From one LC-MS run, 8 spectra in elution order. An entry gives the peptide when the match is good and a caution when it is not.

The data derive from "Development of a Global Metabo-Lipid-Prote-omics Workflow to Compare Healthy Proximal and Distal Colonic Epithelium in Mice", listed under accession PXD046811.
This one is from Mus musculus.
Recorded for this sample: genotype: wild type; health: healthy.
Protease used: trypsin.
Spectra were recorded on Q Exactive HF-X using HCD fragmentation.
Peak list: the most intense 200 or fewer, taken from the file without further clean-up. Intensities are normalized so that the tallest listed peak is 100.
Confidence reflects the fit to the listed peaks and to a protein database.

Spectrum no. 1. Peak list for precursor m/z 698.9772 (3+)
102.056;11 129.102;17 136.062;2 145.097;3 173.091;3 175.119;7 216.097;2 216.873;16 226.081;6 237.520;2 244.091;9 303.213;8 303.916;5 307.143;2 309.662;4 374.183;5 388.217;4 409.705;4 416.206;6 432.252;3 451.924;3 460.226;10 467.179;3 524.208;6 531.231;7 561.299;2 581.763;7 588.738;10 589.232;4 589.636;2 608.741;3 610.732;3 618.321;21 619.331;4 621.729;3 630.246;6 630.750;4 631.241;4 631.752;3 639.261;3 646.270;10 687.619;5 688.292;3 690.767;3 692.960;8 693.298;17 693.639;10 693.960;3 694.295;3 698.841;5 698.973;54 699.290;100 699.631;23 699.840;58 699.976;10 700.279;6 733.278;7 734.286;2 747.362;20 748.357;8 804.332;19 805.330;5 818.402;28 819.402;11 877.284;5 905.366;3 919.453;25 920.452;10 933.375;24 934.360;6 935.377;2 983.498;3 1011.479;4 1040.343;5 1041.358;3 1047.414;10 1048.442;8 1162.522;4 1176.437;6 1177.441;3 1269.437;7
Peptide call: RMQN(deam)DSAENETAEGEEKR, probability 85%
Explained intensity: 53%
Precursor neutral mass: 2093.910 Da
Peak identities: y1 (175.119) | y2 (303.213) | y3 (432.252) | y4 (561.299) | y5 (618.321) | y5^2+ (309.662) | y6 (747.362) | y6^2+ (374.183) | y7 (818.402) | y7^2+ (409.705) | y8 (919.453) | y8^2+ (460.226) | y10 (1162.522) | y10^2+ (581.763) | b3 (416.206) | b4 (531.231) | b5 (646.270) | b6 (733.278) | b7 (804.332) | b8 (933.375) | b9 (1047.414) | b9^2+ (524.208) | b10 (1176.437) | b10^2+ (588.738) | b11^2+ (639.261) | b2-NH3^2+ (136.062) | b11-H2O^2+ (630.246) | a3 (388.217) | parent-H2O^3+ (692.960) | parent-NH3^3+ (693.298) | parent^3+ (698.973) | internal TA-CO (145.097) | internal TA (173.091) | internal QN(deam)-CO (216.097) | internal QN(deam) (244.091) | E immonium (102.056) | b11-H2O^2+ iso1 (630.750) | b6 iso1 (734.286) | b7 iso1 (805.330) | y7 iso1 (819.402) | y8 iso1 (920.452) | b10 iso1 (1177.441)

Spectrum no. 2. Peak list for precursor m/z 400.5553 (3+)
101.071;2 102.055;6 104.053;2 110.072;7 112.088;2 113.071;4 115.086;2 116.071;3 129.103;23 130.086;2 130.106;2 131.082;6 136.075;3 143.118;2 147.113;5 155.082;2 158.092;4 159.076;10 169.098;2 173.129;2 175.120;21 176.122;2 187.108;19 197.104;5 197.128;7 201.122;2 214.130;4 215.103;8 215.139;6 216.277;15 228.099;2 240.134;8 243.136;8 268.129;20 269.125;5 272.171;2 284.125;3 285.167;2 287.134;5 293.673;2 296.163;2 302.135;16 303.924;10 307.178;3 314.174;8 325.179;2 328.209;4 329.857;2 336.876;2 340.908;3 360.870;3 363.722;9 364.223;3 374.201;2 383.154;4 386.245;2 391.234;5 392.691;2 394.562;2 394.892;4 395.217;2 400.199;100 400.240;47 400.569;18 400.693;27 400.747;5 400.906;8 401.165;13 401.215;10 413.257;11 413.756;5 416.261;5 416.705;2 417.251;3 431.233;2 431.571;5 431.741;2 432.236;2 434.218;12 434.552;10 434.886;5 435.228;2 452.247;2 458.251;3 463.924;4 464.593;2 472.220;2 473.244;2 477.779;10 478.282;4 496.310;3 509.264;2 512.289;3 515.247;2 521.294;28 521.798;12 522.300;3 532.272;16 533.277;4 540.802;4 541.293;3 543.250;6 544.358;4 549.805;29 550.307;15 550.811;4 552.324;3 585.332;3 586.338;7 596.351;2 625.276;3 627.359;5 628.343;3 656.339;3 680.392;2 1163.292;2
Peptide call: TGSEVIGR(me)GGPR, probability 85%
Explained intensity: 25%
Precursor neutral mass: 1198.644 Da
Peak identities: y1 (175.120) | y2 (272.171) | y6^2+ (307.178) | y7^2+ (363.722) | y8^2+ (413.257) | y9^2+ (477.779) | y10^2+ (521.294) | y11^2+ (549.805) | b2 (159.076) | y1-NH3 (158.092) | y10-H2O^2+ (512.289) | y11-H2O^2+ (540.802) | y11-NH3^2+ (541.293) | b3-H2O (228.099) | a2 (131.082) | internal GR(me)G (285.167) | E immonium (102.055) | R-NH3 immonium (112.088) | y1 iso1 (176.122) | y7^2+ iso1 (364.223) | y8^2+ iso1 (413.756) | y9^2+ iso1 (478.282) | y10^2+ iso1 (521.798) | y10^2+ iso2 (522.300) | y11^2+ iso1 (550.307) | y11^2+ iso2 (550.811)

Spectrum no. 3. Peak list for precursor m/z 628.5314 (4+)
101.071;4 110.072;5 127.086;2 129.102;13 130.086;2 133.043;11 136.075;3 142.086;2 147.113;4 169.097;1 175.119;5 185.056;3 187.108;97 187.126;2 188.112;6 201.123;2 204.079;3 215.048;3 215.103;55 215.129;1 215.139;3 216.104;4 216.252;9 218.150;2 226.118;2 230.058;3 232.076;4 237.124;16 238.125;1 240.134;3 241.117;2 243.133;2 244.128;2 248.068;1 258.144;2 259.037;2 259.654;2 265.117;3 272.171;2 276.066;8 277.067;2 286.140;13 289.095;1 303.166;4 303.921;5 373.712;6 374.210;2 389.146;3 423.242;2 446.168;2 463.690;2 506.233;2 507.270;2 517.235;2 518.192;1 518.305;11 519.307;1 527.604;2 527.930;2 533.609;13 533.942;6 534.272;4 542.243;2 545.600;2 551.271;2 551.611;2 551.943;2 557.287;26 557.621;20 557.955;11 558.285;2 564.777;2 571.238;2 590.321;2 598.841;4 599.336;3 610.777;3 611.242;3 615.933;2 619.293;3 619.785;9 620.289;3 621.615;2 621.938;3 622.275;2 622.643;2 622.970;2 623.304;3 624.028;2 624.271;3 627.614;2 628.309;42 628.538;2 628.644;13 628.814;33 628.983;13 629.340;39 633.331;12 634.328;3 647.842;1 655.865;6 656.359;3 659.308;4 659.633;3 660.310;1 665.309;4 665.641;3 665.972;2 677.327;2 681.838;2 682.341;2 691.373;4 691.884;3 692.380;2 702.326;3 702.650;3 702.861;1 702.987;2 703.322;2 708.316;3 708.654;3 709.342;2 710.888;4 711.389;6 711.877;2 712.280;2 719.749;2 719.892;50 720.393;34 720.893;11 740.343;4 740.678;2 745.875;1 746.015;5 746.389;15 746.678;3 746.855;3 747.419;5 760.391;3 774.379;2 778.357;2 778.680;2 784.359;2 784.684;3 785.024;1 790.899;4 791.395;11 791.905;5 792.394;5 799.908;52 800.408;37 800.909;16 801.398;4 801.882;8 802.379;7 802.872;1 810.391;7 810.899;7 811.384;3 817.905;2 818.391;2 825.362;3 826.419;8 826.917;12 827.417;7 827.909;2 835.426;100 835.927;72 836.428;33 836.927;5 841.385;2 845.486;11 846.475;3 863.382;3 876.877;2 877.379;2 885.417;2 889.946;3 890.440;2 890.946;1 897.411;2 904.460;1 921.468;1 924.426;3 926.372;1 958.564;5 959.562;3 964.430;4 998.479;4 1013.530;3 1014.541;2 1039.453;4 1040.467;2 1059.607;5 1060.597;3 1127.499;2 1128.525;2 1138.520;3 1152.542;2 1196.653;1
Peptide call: C(cam)DLEIQAN(deam)GRDHHTADLC(cam)QEK, probability 40%
Precursor neutral mass: 2510.096 Da
Peak identities: y1 (147.113) | y5 (677.327) | y7 (863.382) | y8 (964.430) | y10^2+ (619.785) | y15^2+ (876.877) | y17^3+ (665.309) | y18^3+ (708.316) | y19^3+ (746.015) | y20^3+ (784.359) | b2 (276.066) | b3 (389.146) | b4 (518.192) | y1-H2O (129.102) | y1-NH3 (130.086) | y2-H2O (258.144) | y5-H2O (659.308) | y9-H2O^2+ (542.243) | y10-H2O^2+ (610.777) | b10-NH3^2+ (571.238) | a1 (133.043) | a2 (248.068) | parent-H2O^4+ (624.028) | parent-NH3^4+ (624.271) | Q immonium (101.071) | H immonium (110.072) | b2 iso1 (277.067) | y10^2+ iso1 (620.289) | y5-H2O iso1 (660.310) | y17^3+ iso1 (665.641) | y17^3+ iso2 (665.972) | y18^3+ iso1 (708.654) | y15^2+ iso1 (877.379)

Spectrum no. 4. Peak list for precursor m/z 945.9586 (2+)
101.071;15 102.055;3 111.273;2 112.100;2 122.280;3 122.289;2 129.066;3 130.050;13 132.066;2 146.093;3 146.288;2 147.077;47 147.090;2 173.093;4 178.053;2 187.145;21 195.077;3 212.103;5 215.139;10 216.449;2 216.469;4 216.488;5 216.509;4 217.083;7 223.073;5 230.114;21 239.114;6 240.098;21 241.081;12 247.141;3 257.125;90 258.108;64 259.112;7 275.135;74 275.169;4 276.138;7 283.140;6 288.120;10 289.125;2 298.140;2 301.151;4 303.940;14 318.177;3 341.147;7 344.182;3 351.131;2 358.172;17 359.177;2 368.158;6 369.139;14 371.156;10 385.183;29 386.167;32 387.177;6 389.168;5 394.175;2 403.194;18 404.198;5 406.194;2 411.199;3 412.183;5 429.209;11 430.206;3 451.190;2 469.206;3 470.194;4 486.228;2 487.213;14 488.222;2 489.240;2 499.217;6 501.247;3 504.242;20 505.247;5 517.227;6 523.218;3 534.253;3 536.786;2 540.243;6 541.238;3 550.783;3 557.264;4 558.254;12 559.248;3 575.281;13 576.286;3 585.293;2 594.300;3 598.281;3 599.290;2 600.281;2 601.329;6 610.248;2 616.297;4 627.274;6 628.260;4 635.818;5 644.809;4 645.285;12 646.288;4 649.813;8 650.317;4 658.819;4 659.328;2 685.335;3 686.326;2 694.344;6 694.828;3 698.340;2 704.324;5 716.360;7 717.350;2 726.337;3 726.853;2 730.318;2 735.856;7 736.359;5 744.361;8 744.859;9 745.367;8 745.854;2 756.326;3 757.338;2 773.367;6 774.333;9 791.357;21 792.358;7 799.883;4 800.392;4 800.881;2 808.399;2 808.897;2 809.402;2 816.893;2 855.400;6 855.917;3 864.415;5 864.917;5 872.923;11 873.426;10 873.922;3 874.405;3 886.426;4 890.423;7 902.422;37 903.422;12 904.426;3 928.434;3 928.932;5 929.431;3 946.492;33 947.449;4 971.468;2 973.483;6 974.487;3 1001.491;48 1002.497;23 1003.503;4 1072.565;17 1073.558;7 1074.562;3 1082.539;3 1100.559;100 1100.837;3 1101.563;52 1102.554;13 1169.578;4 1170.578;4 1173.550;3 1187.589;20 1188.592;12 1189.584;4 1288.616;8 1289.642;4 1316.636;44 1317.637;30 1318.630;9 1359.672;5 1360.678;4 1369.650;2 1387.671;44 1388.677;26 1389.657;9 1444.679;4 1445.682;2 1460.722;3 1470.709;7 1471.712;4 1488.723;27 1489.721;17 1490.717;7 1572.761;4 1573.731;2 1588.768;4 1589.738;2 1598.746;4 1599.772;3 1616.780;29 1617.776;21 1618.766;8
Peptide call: TIETRDGEVVSEATQQQ, probability 99%
Explained intensity: 75%
Precursor neutral mass: 1889.903 Da
Peak identities: y1 (147.077) | y2 (275.135) | y3 (403.194) | y4 (504.242) | y5 (575.281) | y6 (704.324) | y7 (791.357) | y8 (890.423) | b2 (215.139) | b3 (344.182) | b5 (601.329) | b6 (716.360) | b8 (902.422) | b9 (1001.491) | b9^2+ (501.247) | b10 (1100.559) | b10^2+ (550.783) | b11 (1187.589) | b11^2+ (594.300) | b12 (1316.636) | b12^2+ (658.819) | b13 (1387.671) | b13^2+ (694.344) | b14 (1488.723) | b14^2+ (744.859) | b15 (1616.780) | b15^2+ (808.897) | b16^2+ (872.923) | y1-H2O (129.066) | y1-NH3 (130.050) | y2-H2O (257.125) | y2-NH3 (258.108) | y3-H2O (385.183) | y3-NH3 (386.167) | y4-H2O (486.228) | y4-NH3 (487.213) | y5-H2O (557.264) | y5-NH3 (558.254) | y7-NH3 (774.333) | y16-H2O^2+ (886.426) | b11-H2O (1169.578) | b11-H2O^2+ (585.293) | b12-H2O^2+ (649.813) | b13-H2O (1369.650) | b13-H2O^2+ (685.335) | b14-H2O (1470.709) | b14-H2O^2+ (735.856) | b15-H2O^2+ (799.883) | b16-NH3^2+ (864.415) | a2 (187.145) | a10 (1072.565) | a13 (1359.672) | a14 (1460.722) | internal AT (173.093) | internal TQ-H2O (212.103) | internal SE (217.083) | internal TQ (230.114) | internal ATQ-H2O (283.140) | internal SEA (288.120) | internal ATQ (301.151) | internal TQQ (358.172) | internal SEAT (389.168) | internal ATQQ (429.209) | internal TRDG (430.206) | Q immonium (101.071) | E immonium (102.055) | y2-NH3 iso1 (259.112) | y2 iso1 (276.138) | internal SEA iso1 (289.125) | internal TQQ iso1 (359.177) | y3 iso1 (404.198) | y4 iso1 (505.247) | y5 iso1 (576.286) | b12-H2O^2+ iso1 (650.317) | b14-H2O^2+ iso1 (736.359) | b14^2+ iso1 (745.367) | y7 iso1 (792.358) | b15^2+ iso1 (809.402) | b16-NH3^2+ iso1 (864.917) | b16^2+ iso1 (873.426) | b16^2+ iso2 (873.922) | b8 iso1 (903.422) | b8 iso2 (904.426) | b9 iso1 (1002.497) | b9 iso2 (1003.503) | b10 iso1 (1101.563) | b11-H2O iso1 (1170.578) | b11 iso1 (1188.592) | b12 iso1 (1317.637) | b12 iso2 (1318.630) | a13 iso1 (1360.678) | b13 iso1 (1388.677) | b14-H2O iso1 (1471.712) | b14 iso1 (1489.721) | b14 iso2 (1490.717) | b15 iso1 (1617.776) | b15 iso2 (1618.766)

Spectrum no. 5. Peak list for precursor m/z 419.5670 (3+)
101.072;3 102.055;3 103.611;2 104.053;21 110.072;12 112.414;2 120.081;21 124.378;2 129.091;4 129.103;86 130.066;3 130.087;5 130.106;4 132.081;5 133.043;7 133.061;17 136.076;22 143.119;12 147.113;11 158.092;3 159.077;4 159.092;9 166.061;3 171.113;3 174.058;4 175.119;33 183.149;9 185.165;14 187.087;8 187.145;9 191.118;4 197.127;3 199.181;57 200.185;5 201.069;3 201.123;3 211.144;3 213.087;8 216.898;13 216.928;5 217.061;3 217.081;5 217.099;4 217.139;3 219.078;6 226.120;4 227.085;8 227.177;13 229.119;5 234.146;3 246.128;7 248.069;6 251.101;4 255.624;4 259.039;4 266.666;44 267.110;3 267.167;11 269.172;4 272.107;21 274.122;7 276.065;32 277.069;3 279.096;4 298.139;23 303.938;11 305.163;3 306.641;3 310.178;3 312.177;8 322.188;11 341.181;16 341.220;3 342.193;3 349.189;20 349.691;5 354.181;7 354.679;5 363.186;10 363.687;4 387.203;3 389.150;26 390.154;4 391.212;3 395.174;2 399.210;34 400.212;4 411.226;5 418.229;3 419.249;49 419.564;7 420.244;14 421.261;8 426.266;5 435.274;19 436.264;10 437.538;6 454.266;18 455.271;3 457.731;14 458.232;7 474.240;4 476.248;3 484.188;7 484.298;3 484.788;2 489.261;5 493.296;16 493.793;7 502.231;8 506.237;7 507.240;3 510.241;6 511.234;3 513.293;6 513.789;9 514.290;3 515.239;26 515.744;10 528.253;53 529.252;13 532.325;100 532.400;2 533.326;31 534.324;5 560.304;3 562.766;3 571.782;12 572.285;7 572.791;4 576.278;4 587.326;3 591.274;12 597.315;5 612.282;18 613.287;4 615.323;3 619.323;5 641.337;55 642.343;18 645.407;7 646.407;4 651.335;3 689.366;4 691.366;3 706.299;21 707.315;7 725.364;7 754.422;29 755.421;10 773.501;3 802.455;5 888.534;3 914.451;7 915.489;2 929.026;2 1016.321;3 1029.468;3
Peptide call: C(pyrocam)KPDKLPLFR, probability 75%
Precursor neutral mass: 1255.679 Da
Peak identities: y1 (175.119) | y2 (322.188) | y3 (435.274) | y4 (532.325) | y4^2+ (266.666) | y5 (645.407) | y6 (773.501) | y7 (888.534) | y8^2+ (493.296) | b2 (272.107) | b4 (484.188) | b5 (612.282) | b5^2+ (306.641) | b6 (725.364) | b6^2+ (363.186) | y1-NH3 (158.092) | y2-NH3 (305.163) | b6-H2O^2+ (354.181) | parent^3+ (419.564) | internal KPD (341.181) | internal PDKL (454.266) | F immonium (120.081) | y4^2+ iso1 (267.167) | b6-H2O^2+ iso1 (354.679) | b6^2+ iso1 (363.687) | internal PDKL iso1 (455.271) | y8^2+ iso1 (493.793) | y4 iso1 (533.326) | b5 iso1 (613.287) | y5 iso1 (646.407)

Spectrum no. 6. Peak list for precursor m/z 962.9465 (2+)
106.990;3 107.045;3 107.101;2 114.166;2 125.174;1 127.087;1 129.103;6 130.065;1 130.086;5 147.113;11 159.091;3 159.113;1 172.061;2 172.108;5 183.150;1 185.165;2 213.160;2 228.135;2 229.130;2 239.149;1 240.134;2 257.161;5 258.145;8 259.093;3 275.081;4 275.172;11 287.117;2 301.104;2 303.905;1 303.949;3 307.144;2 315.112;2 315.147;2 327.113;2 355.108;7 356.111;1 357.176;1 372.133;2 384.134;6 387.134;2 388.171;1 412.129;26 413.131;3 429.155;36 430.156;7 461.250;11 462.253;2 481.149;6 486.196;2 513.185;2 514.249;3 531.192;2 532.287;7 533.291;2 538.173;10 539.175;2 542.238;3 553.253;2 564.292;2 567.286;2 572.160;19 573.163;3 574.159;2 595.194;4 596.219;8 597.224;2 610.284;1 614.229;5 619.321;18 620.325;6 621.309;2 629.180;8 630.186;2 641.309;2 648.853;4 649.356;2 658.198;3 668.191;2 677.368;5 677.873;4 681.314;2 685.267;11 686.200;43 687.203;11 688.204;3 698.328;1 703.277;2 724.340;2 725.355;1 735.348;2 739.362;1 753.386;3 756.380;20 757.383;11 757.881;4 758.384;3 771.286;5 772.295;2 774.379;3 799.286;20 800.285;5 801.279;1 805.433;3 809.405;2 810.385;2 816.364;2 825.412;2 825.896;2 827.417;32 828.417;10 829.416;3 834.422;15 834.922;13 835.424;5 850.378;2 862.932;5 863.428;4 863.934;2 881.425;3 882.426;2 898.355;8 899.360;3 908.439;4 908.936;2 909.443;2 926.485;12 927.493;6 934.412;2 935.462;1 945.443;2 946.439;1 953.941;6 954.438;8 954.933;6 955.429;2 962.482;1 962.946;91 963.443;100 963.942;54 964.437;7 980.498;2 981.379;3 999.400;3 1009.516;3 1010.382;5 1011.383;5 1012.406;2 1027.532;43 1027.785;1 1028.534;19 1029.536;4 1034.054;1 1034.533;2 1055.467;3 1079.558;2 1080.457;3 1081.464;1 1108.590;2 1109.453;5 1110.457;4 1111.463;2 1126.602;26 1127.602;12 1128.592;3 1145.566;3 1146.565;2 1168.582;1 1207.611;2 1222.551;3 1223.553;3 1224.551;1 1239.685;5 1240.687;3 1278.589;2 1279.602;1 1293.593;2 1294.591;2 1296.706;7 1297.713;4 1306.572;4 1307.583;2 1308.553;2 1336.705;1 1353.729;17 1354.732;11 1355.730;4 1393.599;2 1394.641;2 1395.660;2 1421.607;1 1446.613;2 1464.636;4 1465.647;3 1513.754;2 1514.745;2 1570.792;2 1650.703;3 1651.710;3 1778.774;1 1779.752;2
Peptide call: C(pyrocam)GGPGC(cam)GGLVTVAHSAWQK, probability 75%
Precursor neutral mass: 1923.878 Da
Peak identities: y1 (147.113) | y2 (275.172) | y3 (461.250) | y4 (532.287) | y5 (619.321) | y6 (756.380) | y7 (827.417) | y8 (926.485) | y9 (1027.532) | y10 (1126.602) | y11 (1239.685) | y12 (1296.706) | y12^2+ (648.853) | y13 (1353.729) | y13^2+ (677.368) | y14 (1513.754) | y15 (1570.792) | y16^2+ (834.422) | y17^2+ (862.932) | b4 (355.108) | b5 (412.129) | b6 (572.160) | b7 (629.180) | b8 (686.200) | b9 (799.286) | b10 (898.355) | b11 (999.400) | b14 (1306.572) | b15 (1393.599) | b16 (1464.636) | b17 (1650.703) | b18 (1778.774) | y1-H2O (129.103) | y1-NH3 (130.086) | y2-H2O (257.161) | y2-NH3 (258.145) | y7-H2O (809.405) | y7-NH3 (810.385) | y9-H2O (1009.516) | y10-H2O (1108.590) | y13-NH3 (1336.705) | y16-H2O^2+ (825.412) | b8-H2O (668.191) | b12-H2O (1080.457) | a4 (327.113) | a5 (384.134) | parent-H2O^2+ (953.941) | parent-NH3^2+ (954.438) | parent^2+ (962.946) | internal LV-CO (185.165) | internal LV (213.160) | internal GGL (228.135) | internal GC(cam)G (275.081) | internal PGC(cam) (315.112) | internal WQ (315.147) | internal GPGC(cam) (372.133) | internal PGC(cam)GG (429.155) | internal PGC(cam)GGL (542.238) | W immonium (159.091) | b4 iso1 (356.111) | b5 iso1 (413.131) | internal PGC(cam)GG iso1 (430.156) | y3 iso1 (462.253) | y4 iso1 (533.291) | b6 iso1 (573.163) | y5 iso1 (620.325) | b7 iso1 (630.186) | y12^2+ iso1 (649.356) | y13^2+ iso1 (677.873) | b8 iso1 (687.203) | b8 iso2 (688.204) | y6 iso1 (757.383) | y6 iso2 (758.384) | b9 iso1 (800.285) | y7 iso1 (828.417) | y7 iso2 (829.416) | y16^2+ iso1 (834.922) | y16^2+ iso2 (835.424) | y17^2+ iso1 (863.428) | y17^2+ iso2 (863.934) | b10 iso1 (899.360) | y8 iso1 (927.493) | parent-NH3^2+ iso1 (954.933) | parent-NH3^2+ iso2 (955.429) | parent^2+ iso1 (963.443) | parent^2+ iso2 (963.942) | parent^2+ iso3 (964.437) | y9 iso1 (1028.534) | y9 iso2 (1029.536) | b12-H2O iso1 (1081.464) | y10 iso1 (1127.602) | y11 iso1 (1240.687) | y12 iso1 (1297.713) | b14 iso1 (1307.583) | y13 iso1 (1354.732) | y13 iso2 (1355.730) | b16 iso1 (1465.647) | y14 iso1 (1514.745) | b17 iso1 (1651.710)

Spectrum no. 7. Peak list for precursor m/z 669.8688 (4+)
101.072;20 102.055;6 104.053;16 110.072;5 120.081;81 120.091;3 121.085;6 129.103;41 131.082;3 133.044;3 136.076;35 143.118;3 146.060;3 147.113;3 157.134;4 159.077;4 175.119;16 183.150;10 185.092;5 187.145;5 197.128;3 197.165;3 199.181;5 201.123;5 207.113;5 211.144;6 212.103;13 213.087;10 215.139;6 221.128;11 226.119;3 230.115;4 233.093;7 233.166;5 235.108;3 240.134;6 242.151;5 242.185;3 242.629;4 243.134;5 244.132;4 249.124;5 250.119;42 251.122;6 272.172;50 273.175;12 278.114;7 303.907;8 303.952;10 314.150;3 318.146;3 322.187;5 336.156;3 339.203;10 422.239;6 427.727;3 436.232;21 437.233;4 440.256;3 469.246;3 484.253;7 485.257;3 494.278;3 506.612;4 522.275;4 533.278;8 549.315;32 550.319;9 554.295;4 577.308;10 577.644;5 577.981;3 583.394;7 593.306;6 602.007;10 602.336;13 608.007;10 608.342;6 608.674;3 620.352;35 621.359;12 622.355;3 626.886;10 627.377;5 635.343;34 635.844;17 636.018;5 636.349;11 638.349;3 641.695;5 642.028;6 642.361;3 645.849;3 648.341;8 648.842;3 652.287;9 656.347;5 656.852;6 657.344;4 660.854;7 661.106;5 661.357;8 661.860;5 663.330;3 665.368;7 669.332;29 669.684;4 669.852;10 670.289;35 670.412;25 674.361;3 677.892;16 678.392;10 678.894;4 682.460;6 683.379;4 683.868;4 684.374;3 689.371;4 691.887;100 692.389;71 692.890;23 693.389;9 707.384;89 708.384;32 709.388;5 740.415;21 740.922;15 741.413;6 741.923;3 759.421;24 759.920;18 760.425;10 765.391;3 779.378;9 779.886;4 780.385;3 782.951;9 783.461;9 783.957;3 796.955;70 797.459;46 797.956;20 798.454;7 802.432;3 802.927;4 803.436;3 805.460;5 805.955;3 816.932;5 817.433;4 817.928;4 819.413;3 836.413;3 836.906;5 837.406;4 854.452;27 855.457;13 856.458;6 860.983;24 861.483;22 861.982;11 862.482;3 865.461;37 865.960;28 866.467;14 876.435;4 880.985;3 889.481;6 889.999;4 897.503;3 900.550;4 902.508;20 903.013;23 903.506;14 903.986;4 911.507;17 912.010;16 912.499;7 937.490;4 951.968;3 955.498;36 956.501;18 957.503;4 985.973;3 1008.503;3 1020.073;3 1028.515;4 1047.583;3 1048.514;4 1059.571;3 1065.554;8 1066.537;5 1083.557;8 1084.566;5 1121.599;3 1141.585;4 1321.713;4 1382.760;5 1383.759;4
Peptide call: KLLEGEESRINLPIQTFSALNFR with an M+1 precursor, probability 99%
Explained intensity: 56%
Precursor neutral mass: 2675.446 Da (M+1 peak)
Peak identities: y1 (175.119) | y2 (322.187) | y3 (436.232) | y4 (549.315) | y5 (620.352) | y6 (707.384) | y7 (854.452) | y7^2+ (427.727) | y8 (955.498) | y9 (1083.557) | b2 (242.185) | b11^2+ (635.343) | b12 (1382.760) | b12^2+ (691.887) | b13^2+ (740.415) | b14^2+ (796.955) | b15^2+ (860.983) | b16^2+ (911.507) | b16^3+ (608.007) | y6-H2O (689.371) | y8-H2O (937.490) | y8-H2O^2+ (469.246) | y9-H2O (1065.554) | y9-NH3 (1066.537) | y9-H2O^2+ (533.278) | y11-H2O^2+ (638.349) | b12-NH3^2+ (683.379) | b16-H2O^2+ (902.508) | parent-NH3^4+ (665.368) | internal SA-CO (131.082) | internal SA (159.077) | internal LP-CO (183.150) | internal FS-CO (207.113) | internal LP (211.144) | internal QT-H2O (212.103) | internal LE-CO (215.139) | internal TF-CO (221.128) | internal QT (230.115) | internal FS (235.108) | internal IQ (242.151) | internal LE (243.134) | internal TF (249.124) | internal TFS-H2O (318.146) | internal TFS (336.156) | internal PIQ (339.203) | Q immonium (101.072) | E immonium (102.055) | F immonium (120.081) | F immonium iso1 (121.085) | y3 iso1 (437.233) | y4 iso1 (550.319) | b16^3+ iso1 (608.342) | b16^3+ iso2 (608.674) | y5 iso1 (621.359) | b11^2+ iso1 (635.844) | b11^2+ iso2 (636.349) | b12^2+ iso1 (692.389) | b12^2+ iso2 (692.890) | b12^2+ iso3 (693.389) | y6 iso1 (708.384) | y6 iso2 (709.388) | b13^2+ iso1 (740.922) | b14^2+ iso1 (797.459) | b14^2+ iso2 (797.956) | b14^2+ iso3 (798.454) | y7 iso1 (855.457) | y7 iso2 (856.458) | b15^2+ iso1 (861.483) | b15^2+ iso2 (861.982) | b15^2+ iso3 (862.482) | b16-H2O^2+ iso1 (903.013) | b16^2+ iso1 (912.010) | y8 iso1 (956.501) | y8 iso2 (957.503) | y9 iso1 (1084.566) | b12 iso1 (1383.759)

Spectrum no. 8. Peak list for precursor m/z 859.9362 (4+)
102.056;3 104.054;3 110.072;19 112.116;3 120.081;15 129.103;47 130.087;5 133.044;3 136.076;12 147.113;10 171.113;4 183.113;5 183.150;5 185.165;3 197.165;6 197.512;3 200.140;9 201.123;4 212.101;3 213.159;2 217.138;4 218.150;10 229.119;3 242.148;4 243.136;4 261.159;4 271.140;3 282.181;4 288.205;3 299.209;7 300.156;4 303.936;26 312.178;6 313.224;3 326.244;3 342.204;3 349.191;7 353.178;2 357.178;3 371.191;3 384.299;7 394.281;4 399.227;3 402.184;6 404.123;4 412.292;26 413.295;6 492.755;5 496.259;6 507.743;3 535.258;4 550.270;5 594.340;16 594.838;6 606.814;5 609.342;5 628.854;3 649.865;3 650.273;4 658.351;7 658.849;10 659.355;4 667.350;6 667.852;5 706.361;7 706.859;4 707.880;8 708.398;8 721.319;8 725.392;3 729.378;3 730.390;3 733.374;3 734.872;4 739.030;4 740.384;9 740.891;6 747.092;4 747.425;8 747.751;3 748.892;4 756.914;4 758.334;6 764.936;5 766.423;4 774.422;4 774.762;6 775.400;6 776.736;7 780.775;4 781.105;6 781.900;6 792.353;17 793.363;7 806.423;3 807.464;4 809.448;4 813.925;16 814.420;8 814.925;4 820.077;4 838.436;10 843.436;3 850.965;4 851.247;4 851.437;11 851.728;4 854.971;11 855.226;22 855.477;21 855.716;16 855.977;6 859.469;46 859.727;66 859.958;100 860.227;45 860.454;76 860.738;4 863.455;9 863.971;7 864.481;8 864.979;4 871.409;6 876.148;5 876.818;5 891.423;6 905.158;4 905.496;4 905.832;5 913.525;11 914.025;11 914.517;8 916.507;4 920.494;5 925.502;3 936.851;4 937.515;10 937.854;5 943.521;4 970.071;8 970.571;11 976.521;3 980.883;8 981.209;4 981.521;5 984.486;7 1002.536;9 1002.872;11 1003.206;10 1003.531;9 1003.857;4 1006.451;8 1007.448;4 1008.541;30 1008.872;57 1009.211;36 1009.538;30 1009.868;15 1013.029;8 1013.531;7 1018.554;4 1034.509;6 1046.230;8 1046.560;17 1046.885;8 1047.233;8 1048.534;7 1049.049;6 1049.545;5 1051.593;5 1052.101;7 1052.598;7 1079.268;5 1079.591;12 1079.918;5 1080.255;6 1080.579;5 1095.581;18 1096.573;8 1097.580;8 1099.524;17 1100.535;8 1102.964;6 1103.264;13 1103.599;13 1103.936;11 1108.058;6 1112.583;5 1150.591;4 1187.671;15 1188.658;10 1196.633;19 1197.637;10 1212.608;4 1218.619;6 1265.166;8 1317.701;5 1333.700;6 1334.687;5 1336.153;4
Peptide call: C(cam)PAQLGMLLDLQAGELVFYEPASGTVLHIHR with an M+1 precursor, probability 25%; else C(cam)PAQLGMLLDLQ(deam)AGELVFYEPASGTVLHIHR, probability 15%
Precursor neutral mass: 3435.716 Da (M+1 peak)
Peak identities (first sequence): y2 (312.178) | y11 (1187.671) | y11^2+ (594.340) | y12^2+ (658.849) | y13^2+ (740.384) | y14^2+ (813.925) | y15^2+ (863.455) | y18^2+ (1013.029) | y19^2+ (1048.534) | y20^2+ (1112.583) | b7 (758.334) | b8 (871.409) | b9 (984.486) | b10 (1099.524) | b11 (1212.608) | y9-NH3 (1002.536) | a1 (133.044) | internal GEL (300.156) | internal LLD (342.204) | internal DLQ (357.178) | internal AGEL (371.191) | E immonium (102.056) | M immonium (104.054) | H immonium (110.072) | F immonium (120.081) | Y immonium (136.076) | y11^2+ iso1 (594.838) | y12^2+ iso1 (659.355) | y13^2+ iso1 (740.891) | y14^2+ iso1 (814.420) | y14^2+ iso2 (814.925) | y9-NH3 iso1 (1003.531) | y18^2+ iso1 (1013.531) | b10 iso1 (1100.535)